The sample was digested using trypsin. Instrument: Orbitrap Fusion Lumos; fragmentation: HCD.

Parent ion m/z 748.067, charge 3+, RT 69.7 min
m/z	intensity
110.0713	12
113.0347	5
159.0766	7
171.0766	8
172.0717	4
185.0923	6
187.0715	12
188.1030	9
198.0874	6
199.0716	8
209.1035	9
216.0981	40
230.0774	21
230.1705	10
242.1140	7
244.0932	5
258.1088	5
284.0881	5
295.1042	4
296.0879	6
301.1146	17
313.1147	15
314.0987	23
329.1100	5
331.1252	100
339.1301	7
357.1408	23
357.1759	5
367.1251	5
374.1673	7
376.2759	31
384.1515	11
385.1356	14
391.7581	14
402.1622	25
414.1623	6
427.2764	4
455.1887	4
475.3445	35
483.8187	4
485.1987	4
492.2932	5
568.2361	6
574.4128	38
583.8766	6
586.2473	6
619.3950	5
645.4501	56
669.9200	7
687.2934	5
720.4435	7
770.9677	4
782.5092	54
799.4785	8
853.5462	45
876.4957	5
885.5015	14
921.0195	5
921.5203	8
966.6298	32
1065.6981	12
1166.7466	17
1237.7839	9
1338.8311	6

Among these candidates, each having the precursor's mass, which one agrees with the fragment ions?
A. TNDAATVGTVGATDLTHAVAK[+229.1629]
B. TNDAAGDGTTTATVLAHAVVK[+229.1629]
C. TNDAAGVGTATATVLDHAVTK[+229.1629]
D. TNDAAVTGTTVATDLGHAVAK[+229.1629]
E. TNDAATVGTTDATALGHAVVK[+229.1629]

Option B, TNDAAGDGTTTATVLAHAVVK[+229.1629].

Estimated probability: 99%
What each peak is: 110.0713 (Imm-H), 159.0766 (internal GT), 187.0715 (internal DA), 188.1030 (a2+), 198.0874 (b2-H2O+), 199.0716 (b2-NH3+), 209.1035 (internal AH), 216.0981 (b2+), 230.0774 (internal ND), 230.1705 (intact tag), 244.0932 (internal AGD), 258.1088 (internal DAA), 301.1146 (internal NDA), 313.1147 (b3-H2O+), 314.0987 (b3-NH3+), 331.1252 (b3+), 374.1673 (a4+), 376.2759 (y1+), 384.1515 (b4-H2O+), 385.1356 (b4-NH3+), 391.7581 (y5++), 402.1622 (b4+), 427.2764 (y6++), 455.1887 (b5-H2O+), 475.3445 (y2+), 483.8187 (y7++), 574.4128 (y3+), 583.8766 (y9++), 619.3950 (y10++), 645.4501 (y4+), 669.9200 (y11++), 720.4435 (y12++), 770.9677 (y13++), 782.5092 (y5+), 799.4785 (y14++), 853.5462 (y6+), 876.4957 (y16-H2O++), 885.5015 (y16++), 921.0195 (y17++), 921.5203 (y17++ isotope), 966.6298 (y7+), 1065.6981 (y8+), 1166.7466 (y9+), 1237.7839 (y10+), 1338.8311 (y11+)